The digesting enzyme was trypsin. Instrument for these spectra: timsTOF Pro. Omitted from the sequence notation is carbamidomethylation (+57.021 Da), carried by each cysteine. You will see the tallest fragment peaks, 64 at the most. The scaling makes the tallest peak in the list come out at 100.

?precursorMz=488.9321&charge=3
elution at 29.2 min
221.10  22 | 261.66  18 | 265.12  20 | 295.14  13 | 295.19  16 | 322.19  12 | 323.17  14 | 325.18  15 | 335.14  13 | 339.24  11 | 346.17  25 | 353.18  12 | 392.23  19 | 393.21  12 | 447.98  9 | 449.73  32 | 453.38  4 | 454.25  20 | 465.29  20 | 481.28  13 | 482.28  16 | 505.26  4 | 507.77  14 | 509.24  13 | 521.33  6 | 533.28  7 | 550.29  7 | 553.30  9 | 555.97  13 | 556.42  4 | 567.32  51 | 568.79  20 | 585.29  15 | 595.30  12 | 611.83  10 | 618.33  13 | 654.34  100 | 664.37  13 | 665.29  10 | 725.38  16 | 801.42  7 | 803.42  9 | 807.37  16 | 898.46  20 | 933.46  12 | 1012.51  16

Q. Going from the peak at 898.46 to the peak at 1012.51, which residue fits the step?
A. It works out to 114.05, which fits asparagine (N) (residue mass 114.04).

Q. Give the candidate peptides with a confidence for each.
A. NKPLNPFTYKDK (0.99)

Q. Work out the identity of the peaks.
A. y4 at 553.30; y5 at 654.34; y6 at 801.42; y7 at 898.46; y7^2+ at 449.73; y8 at 1012.51; y10^2+ at 611.83; b5 at 567.32; b6 at 664.37; b3-18 at 322.19; b3-17 at 323.17; b5-17 at 550.29; internal KPL at 339.24; internal TYK at 393.21; internal PFTY at 509.24

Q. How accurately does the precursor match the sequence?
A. Error -1.9 ppm vs. calculated m/z 488.9330.